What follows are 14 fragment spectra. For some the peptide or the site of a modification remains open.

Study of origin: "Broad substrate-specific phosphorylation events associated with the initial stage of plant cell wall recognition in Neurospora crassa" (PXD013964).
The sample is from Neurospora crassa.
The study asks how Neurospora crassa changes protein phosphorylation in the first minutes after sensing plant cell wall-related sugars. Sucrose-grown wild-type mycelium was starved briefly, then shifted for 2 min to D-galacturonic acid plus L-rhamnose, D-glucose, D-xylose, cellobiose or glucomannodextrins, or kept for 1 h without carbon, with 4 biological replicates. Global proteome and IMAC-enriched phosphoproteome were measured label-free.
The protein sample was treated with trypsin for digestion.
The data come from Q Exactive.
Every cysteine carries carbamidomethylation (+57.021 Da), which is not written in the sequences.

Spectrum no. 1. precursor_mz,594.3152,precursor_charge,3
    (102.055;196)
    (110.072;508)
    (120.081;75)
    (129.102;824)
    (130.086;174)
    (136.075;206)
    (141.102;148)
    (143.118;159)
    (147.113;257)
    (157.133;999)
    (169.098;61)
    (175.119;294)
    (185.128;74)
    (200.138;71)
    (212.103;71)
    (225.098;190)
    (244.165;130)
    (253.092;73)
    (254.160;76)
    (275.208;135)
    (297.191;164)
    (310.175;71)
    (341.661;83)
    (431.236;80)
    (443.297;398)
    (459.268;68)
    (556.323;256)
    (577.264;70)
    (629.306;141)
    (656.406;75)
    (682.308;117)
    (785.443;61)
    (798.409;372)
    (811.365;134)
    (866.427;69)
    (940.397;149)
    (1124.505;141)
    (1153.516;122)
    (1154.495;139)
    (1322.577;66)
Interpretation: unknown
Precursor neutral mass: 1779.924 Da

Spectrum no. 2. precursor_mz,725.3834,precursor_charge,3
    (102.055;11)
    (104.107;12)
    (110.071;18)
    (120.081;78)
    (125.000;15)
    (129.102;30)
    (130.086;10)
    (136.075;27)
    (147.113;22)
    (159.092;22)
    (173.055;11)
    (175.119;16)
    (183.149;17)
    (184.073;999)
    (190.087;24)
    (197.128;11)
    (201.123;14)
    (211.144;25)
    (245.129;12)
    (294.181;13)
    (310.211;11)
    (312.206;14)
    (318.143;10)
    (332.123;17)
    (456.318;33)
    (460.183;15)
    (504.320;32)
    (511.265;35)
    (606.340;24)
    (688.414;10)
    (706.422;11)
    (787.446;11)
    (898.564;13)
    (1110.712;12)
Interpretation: WGVVNFIVSGEQALVEEAVK [60%]; or GLKM(ox)SSTFVGNSTAIQELFK [5%]
Precursor neutral mass: 2173.128 Da
Marked peaks under the best match: 120.081 -> Imm-F; 129.102 -> y1-H2O; 147.113 -> y1; 159.092 -> Imm-W; 102.055 -> Imm-E; 787.446 -> y7; 130.086 -> y1-NH3

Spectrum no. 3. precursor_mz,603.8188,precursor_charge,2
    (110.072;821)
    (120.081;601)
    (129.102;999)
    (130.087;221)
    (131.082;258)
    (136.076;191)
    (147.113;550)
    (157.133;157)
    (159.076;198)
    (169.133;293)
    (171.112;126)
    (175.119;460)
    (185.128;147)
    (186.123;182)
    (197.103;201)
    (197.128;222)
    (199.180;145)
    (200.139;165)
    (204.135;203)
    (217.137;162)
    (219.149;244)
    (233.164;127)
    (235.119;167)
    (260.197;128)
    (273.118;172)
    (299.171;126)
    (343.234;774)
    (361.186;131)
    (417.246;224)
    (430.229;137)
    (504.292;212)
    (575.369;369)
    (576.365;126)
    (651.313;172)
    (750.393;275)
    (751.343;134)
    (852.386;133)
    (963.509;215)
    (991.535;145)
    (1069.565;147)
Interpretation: HPDDLAGVVQR [40%]; or ASGTPTKASSATK [10%]
Precursor neutral mass: 1205.623 Da
Marked peaks under the best match: 110.072 -> Imm-H; 175.119 -> y1; 235.119 -> b2; 1069.565 -> y10

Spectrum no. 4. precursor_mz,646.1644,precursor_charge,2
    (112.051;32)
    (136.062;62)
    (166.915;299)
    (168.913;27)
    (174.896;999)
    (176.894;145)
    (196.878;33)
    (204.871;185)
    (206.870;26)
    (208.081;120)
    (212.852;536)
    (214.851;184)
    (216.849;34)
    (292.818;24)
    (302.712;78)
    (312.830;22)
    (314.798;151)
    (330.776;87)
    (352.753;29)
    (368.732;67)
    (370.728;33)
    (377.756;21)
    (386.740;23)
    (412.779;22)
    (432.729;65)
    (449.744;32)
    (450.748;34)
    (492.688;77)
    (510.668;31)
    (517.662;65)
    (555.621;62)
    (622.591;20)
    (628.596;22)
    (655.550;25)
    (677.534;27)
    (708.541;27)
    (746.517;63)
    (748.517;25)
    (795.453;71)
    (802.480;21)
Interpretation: not identified
Precursor neutral mass: 1290.314 Da

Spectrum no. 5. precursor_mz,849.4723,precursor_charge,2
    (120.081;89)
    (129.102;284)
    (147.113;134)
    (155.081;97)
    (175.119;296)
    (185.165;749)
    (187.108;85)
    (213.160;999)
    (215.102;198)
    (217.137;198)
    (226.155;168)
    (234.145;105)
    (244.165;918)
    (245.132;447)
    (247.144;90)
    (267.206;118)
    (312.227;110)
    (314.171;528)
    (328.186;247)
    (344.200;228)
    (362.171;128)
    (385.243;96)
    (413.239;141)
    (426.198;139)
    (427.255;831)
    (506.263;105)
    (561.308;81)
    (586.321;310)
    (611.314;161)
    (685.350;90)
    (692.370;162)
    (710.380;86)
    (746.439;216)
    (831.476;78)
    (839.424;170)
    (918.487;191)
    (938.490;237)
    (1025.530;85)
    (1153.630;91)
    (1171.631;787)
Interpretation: no reliable match
Precursor neutral mass: 1696.930 Da

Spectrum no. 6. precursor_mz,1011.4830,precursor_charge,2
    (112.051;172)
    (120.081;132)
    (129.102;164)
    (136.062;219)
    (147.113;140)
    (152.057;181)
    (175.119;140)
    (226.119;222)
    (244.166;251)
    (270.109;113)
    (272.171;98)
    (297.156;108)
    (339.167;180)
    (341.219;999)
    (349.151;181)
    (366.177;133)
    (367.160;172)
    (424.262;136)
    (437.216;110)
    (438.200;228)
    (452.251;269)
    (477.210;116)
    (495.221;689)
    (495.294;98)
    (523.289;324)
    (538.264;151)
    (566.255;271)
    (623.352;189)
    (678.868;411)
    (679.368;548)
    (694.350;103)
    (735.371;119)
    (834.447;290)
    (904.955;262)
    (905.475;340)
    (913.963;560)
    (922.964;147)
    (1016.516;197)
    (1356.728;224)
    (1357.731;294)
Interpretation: unidentified
Precursor neutral mass: 2020.951 Da

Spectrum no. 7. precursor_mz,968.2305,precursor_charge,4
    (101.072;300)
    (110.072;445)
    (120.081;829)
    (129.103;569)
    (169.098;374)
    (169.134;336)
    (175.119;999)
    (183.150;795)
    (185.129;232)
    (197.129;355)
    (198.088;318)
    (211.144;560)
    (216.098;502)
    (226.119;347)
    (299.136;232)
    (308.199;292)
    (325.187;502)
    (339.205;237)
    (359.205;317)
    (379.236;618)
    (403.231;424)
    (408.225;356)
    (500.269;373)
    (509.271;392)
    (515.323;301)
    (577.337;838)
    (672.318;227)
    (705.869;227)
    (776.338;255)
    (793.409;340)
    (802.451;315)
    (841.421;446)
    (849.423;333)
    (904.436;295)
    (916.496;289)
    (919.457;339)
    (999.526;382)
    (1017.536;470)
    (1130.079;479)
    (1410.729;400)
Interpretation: no reliable match
Precursor neutral mass: 3868.893 Da

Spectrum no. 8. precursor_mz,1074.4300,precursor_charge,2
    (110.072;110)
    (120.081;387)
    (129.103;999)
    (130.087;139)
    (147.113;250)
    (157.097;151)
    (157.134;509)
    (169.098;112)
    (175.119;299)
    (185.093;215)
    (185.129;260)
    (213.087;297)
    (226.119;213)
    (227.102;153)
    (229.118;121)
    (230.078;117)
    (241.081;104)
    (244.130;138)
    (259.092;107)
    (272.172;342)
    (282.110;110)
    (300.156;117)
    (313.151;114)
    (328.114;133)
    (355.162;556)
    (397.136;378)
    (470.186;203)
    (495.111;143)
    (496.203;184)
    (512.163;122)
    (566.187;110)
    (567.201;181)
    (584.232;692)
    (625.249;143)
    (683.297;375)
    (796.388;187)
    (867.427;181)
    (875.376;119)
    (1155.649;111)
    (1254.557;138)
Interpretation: no confident match
Precursor neutral mass: 2146.845 Da

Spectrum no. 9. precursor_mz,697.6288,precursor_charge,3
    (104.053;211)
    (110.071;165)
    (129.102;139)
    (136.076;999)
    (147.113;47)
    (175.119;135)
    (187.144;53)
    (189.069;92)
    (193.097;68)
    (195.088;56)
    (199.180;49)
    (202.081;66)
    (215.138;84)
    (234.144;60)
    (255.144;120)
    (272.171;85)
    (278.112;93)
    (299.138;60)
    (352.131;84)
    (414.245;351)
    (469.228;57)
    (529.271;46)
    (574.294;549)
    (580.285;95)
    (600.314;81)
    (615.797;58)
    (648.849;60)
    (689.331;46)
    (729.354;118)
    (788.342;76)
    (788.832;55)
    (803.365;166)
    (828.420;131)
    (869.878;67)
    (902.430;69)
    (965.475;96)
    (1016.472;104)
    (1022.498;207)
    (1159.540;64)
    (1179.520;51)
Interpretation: none found
Precursor neutral mass: 2089.865 Da

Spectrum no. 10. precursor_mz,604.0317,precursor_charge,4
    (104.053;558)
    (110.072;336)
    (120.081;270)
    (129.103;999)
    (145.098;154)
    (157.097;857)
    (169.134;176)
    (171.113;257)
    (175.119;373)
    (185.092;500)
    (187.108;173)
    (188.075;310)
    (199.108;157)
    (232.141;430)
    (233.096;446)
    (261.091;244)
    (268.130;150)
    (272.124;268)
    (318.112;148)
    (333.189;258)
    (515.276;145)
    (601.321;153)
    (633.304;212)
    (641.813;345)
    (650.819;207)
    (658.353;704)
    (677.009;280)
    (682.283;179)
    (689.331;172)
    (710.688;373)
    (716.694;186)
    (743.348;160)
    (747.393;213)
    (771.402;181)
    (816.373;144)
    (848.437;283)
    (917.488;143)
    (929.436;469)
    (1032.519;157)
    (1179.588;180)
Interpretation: unknown
Precursor neutral mass: 2412.098 Da

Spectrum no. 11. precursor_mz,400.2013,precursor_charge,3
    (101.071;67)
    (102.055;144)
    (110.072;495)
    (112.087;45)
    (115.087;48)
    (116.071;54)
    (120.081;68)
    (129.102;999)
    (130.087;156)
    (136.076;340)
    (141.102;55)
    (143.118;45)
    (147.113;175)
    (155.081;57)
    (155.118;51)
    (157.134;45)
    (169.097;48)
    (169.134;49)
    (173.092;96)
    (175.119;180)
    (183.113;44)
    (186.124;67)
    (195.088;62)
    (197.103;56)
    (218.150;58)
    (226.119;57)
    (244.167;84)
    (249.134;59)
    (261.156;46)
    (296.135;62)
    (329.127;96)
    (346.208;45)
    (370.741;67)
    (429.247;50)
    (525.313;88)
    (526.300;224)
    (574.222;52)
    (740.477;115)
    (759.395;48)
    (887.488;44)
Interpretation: VTGHYDPPAGGK [90%]
Formula: C53H79N15O17 | Source protein: Pre-rRNA-processing protein RIX1 (NCU00059, Q7RW40) | Location: 467-478 | Precursor neutral mass: 1197.582 Da
Marked peaks: 129.102 -> y1-H2O; 110.072 -> Imm-H; 136.076 -> Imm-Y; 526.300 -> y6; 147.113 -> y1; 130.087 -> y1-NH3; 186.124 -> y2-H2O; 296.135 -> internal TGH; 226.119 -> internal PAG; 429.247 -> y5; 261.156 -> y3; 183.113 -> b2-H2O

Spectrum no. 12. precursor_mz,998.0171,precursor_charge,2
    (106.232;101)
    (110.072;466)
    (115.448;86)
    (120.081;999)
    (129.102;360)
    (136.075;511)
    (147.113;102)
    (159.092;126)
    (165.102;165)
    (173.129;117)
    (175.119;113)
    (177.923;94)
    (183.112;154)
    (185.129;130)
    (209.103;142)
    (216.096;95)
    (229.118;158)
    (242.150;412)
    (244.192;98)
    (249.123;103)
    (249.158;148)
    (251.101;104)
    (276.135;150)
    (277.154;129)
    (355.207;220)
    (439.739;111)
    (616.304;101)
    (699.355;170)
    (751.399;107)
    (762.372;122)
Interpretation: unidentified
Precursor neutral mass: 1994.020 Da

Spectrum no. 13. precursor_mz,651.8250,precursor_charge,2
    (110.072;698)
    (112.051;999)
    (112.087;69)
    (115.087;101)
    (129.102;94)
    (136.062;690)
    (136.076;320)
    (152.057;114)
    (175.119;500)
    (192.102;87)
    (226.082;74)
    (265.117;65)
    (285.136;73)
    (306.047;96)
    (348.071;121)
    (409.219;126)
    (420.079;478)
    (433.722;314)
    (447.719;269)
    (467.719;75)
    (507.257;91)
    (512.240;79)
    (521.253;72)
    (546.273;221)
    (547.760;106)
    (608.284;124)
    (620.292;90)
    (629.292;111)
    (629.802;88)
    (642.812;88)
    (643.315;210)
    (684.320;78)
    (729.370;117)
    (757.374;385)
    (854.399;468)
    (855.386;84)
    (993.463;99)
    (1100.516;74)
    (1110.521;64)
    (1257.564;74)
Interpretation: no confident match
Precursor neutral mass: 1301.635 Da

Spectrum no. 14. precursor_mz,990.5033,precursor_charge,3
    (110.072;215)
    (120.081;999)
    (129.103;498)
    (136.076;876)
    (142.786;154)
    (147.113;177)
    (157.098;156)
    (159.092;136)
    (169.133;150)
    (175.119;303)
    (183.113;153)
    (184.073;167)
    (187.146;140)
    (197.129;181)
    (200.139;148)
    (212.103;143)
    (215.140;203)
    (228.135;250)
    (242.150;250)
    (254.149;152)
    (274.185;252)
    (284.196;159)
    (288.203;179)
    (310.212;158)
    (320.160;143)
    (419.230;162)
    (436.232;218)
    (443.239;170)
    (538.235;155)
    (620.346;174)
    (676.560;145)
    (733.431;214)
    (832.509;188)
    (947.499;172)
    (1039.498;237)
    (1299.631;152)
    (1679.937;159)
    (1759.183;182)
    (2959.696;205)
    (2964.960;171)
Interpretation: unassigned
Precursor neutral mass: 2968.488 Da